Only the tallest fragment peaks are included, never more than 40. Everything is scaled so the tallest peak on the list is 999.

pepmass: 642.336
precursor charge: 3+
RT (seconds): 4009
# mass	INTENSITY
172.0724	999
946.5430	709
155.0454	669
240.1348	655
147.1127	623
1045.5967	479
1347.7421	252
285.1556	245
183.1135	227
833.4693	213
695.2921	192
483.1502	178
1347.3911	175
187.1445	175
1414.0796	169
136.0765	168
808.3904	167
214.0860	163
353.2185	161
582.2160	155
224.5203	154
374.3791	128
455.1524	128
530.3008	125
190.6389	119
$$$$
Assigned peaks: 147.11: y1, 833.47: y7, 946.54: y8, 1045.60: y9, 172.07: b2, 285.16: b3, 155.05: b2-NH3, 483.15: int(DDDH)
Proposed sequence: GNILDDDHVIETLETLK
Posterior probability: 0.90
Mods: none; Calculated monoisotopic mass: 1923.9789 Da; Bond coverage: 6 of 16; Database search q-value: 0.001; Protein match: Dynein heavy chain, cytoplasmic (SMACR_00761, A0A8S9A2I0); Position in protein: 3770-3786; Species: Sordaria macrospora

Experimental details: Taxon: Sordaria macrospora. Experimental condition: genotype: wild type; medium: SWG medium. Peptides were generated by digestion with trypsin. Acquisition details: instrument Q Exactive HF, fragmentation HCD.